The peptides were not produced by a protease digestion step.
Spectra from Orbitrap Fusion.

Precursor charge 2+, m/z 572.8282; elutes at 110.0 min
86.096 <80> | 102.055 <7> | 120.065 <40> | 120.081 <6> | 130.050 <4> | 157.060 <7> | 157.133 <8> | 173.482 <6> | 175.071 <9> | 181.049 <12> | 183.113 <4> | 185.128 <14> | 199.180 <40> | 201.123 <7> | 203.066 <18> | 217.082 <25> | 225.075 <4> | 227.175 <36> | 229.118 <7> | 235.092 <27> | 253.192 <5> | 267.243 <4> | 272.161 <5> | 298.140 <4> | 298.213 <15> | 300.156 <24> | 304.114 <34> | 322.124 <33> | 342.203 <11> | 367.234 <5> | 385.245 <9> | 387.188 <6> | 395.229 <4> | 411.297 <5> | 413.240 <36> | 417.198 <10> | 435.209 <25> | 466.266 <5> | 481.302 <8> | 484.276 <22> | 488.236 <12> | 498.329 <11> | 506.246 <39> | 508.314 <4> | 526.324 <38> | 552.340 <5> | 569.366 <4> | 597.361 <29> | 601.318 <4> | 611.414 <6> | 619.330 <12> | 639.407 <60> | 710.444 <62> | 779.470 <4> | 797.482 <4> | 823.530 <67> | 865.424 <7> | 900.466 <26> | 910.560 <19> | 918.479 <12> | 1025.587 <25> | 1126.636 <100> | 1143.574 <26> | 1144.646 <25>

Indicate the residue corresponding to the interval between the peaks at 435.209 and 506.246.
The residue mass of alanine (A) is 71.037, which matches the gap of 71.037.

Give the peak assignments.
ion	m/z
immonium L/I	86.096
y1-H2O	102.055
y1	120.065
LA-CO internal	157.133
SD-CO internal	175.071
LS-H2O internal	183.113
LA internal	185.128
a2	199.180
LS internal	201.123
SD internal	203.066
y2-H2O	217.082
b2	227.175
DL internal	229.118
y2	235.092
ALS internal	272.161
b3	298.213
LAD internal	300.156
y3-H2O	304.114
y3	322.124
DLL internal	342.203
a4	385.245
ALSD internal	387.188
b4-H2O	395.229
LLAL internal	411.297
b4	413.240
y4-H2O	417.198
y4	435.209
y5-H2O	488.236
a5	498.329
y5	506.246
b5-H2O	508.314
b5	526.324
y6-H2O	601.318
a6	611.414
y6	619.330
b6	639.407
b7	710.444
b8	823.530
y9-H2O	900.466
b9	910.560
y9	918.479
b10	1025.587
parent	1144.646

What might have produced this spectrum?
LLADLLALSDT, 99%

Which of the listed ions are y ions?
y1, y2, y3, y4, y5, y6 and y9.

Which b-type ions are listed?
b2, b3, b4, b5, b6, b7, b8, b9 and b10.